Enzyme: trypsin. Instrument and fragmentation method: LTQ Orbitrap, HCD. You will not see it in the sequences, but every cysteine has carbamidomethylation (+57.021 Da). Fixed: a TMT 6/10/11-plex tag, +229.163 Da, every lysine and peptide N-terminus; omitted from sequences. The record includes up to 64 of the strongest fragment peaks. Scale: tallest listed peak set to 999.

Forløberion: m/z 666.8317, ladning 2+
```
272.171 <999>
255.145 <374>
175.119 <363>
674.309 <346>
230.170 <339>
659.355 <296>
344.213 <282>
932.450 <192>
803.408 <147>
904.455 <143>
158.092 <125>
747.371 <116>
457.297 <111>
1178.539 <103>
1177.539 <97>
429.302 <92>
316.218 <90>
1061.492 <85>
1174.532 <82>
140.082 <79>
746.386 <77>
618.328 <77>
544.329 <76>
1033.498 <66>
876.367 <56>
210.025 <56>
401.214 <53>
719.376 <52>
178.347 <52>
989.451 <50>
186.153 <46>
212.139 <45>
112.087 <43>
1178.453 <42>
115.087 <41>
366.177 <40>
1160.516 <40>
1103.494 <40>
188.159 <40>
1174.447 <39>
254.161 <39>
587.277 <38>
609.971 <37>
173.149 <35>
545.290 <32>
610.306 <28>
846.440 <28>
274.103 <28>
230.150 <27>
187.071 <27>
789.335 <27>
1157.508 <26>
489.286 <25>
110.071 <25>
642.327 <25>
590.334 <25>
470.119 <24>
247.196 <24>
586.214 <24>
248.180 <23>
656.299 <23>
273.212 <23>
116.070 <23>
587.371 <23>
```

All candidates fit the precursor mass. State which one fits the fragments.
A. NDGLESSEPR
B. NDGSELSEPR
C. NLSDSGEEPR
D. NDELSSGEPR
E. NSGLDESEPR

Option C. In terms of matched b and y ions, the counts are 7 for A, 7 for B, 16 for C, 7 for D and 7 for E.

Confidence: confident, 99%
Assigned peaks: y2 (272.171), y2-17 (255.145), y1 (175.119), y6 (674.309), whole tag (230.170), b4 (659.355), b1 (344.213), b7 (932.450), b6 (803.408), a7 (904.455), y1-17 (158.092), b2 (457.297), a2 (429.302), a1 (316.218), b8 (1061.492), b5 (746.386), b3 (544.329), a8 (1033.498), y8 (876.367), y3 (401.214), y9 (989.451), imm R-17 (112.087), y2-18 (254.161), y5 (587.277), internal SGE (274.103), internal GE (187.071), y7 (789.335), b4-17 (642.327), y6-18 (656.299)